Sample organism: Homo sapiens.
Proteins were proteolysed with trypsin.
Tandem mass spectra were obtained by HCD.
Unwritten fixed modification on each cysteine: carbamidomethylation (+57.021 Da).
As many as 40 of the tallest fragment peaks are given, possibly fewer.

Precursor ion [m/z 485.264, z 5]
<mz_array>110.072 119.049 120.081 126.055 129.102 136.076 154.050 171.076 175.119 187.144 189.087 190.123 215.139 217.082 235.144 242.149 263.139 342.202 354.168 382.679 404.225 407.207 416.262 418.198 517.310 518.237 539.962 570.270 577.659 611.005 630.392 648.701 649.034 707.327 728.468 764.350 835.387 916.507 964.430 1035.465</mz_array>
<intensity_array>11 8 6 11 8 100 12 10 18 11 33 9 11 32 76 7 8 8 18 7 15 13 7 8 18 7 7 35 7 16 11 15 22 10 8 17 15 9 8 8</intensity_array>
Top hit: YVSELTLVRVKVAEAGHYTMR (prob. 0.99)
Modifications: none
Molecular formula: C108H176N30O31S
Calculated monoisotopic mass: 2421.2838 Da
Backbone bonds with an ion: 11 of 20
Protein: Platelet-derived growth factor receptor beta (PDGFRB, P09619)
Residues: 377-397
Protein's organism: Homo sapiens
Precursor neutral mass: 2421.284 Da
Stretches of unproven order: Y1-V2, S3-E4, T6-V12, T19-M20
Peak assignments: 110.072 is H immonium; 136.076 is Y immonium; 175.119 is y1; 187.144 is int(LT-CO); 189.087 is int(SE-CO); 215.139 is int(LT); 217.082 is int(SE); 235.144 is a2; 263.139 is b2; 354.168 is y5++; 382.679 is y6++; 407.207 is y3; 418.198 is y7++; 518.237 is y9++; 570.270 is y4; 611.005 is y16+++; 648.701 is y17+++; 649.034 is y17+++ isotope; 707.327 is y5; 764.350 is y6; 835.387 is y7; 964.430 is y8; 1035.465 is y9